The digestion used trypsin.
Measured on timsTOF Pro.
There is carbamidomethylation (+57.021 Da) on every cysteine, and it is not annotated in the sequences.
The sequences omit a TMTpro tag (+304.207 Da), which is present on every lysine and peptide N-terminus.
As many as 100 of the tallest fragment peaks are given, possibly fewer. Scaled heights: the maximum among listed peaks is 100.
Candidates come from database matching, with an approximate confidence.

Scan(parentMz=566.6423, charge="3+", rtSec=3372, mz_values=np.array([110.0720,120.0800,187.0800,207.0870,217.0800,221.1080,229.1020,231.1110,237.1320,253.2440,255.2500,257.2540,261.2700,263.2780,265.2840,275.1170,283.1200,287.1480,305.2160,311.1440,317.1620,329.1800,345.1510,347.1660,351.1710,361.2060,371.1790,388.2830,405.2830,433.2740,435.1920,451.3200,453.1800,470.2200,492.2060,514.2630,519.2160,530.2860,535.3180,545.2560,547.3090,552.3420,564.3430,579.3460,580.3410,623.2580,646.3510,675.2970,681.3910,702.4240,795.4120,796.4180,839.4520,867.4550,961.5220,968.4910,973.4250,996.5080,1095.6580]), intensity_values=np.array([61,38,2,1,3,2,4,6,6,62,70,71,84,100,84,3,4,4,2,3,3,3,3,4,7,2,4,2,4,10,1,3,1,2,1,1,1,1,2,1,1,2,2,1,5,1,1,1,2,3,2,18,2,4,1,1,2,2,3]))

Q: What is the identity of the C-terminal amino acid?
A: Residue: lysine (K).

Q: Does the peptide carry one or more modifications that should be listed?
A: No, nothing to report.

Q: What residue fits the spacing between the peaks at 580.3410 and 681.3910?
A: Peak-to-peak difference 101.0500; matches threonine (T), residue mass 101.0477.

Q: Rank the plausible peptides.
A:
- QFTDAEHNK, probability 99%

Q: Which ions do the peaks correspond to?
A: H immonium 110.0720 | F immonium 120.0800 | cleaved tag 305.2160 | a1 405.2830 | b1 433.2740 | int. FTDA 435.1920 | y1 451.3200 | a2 552.3420 | b2 580.3410 | b3 681.3910 | y3 702.4240 | b4 796.4180 | b5 867.4550

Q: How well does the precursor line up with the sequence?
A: Error in ppm: +1.2 (calculated m/z 566.6416).

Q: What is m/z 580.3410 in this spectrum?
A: The signal at m/z 580.3410 is annotated b2: the first 2 residues (QF), charge 1+.